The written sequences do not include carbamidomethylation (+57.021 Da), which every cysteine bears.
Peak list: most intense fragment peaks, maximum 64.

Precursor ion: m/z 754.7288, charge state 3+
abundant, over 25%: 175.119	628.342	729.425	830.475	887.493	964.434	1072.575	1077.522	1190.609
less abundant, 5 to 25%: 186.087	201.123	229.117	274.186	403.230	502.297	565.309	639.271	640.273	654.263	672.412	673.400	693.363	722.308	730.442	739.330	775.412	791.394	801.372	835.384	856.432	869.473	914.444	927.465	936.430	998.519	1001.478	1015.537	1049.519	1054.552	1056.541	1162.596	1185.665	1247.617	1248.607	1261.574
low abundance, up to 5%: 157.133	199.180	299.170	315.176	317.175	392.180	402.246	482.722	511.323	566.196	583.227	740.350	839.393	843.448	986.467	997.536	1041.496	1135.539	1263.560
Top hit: YASRDELELLGQGTGGIVEVR
How sure: very high, 99%
Modifications: none
Monoisotopic mass: 2261.1652 Da
Precursor error: -0.3 ppm
Intensity explained: 71%
Cleavages seen: 14 of 20
Taxon: Sordaria macrospora
Measured neutral mass: 2261.165 Da
Labelled peaks:
175.119  y1
186.087  int(GQ)
201.123  int(VE-CO)
229.117  int(VE)
274.186  y2
299.170  int(LGQ)
315.176  int(ASR)
403.230  y3
482.722  b8^2
502.297  y4
672.412  y6
722.308  b6
729.425  y7
830.475  y8
835.384  b7
869.473  y9-H2O
887.493  y9
964.434  b8
997.536  y10-H2O
998.519  y10-NH3
1015.537  y10
1049.519  a9
1054.552  y11-H2O
1072.575  y11
1077.522  b9
1185.665  y12
1190.609  b10
1247.617  b11

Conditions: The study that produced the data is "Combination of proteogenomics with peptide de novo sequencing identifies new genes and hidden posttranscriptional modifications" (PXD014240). This sample is of Sordaria macrospora origin. Recorded for this sample: strain: R19027 (wild type); genotype: wild type; genome: PRJNA391581; material: mycelium; time: 7 days; medium: BMM liquid medium; method: trypsin digestion, pH 8. For digestion, trypsin was used.